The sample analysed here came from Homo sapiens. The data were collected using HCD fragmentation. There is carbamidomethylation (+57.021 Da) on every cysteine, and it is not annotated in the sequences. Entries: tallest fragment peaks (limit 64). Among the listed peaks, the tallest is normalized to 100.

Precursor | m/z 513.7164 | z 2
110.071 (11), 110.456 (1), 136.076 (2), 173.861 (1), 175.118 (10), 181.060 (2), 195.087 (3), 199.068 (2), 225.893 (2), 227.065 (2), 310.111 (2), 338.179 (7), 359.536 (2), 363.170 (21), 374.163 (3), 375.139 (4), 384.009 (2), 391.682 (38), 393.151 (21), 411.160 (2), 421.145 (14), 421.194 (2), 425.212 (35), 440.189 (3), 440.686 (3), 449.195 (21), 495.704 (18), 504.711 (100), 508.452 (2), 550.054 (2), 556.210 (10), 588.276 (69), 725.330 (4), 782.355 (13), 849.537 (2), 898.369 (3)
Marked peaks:
- 110.071: imm. H
- 136.076: imm. Y
- 175.118: y1
- 195.087: int. GH
- 227.065: b2-H2O
- 310.111: int. N[Deamidated]GH
- 338.179: y2
- 363.170: y5++
- 391.682: y6++
- 421.145: b4-H2O
- 425.212: y3
- 440.189: y7-H2O++
- 440.686: y7-NH3++
- 449.195: y7++
- 504.711: precursor-H2O++
- 588.276: y4
- 725.330: y5
- 782.355: y6
Call: EN[Deamidated]GHYSYR
How sure: 99%
PTMs: deamidation on N2 | Calculated monoisotopic mass: 1025.4203 Da | Backbone bonds with an ion: 7 of 7 | Protein match: Transcriptional enhancer factor TEF-3 (TEAD4, Q15561) | Taxon: Homo sapiens | Neutral mass: 1025.418 Da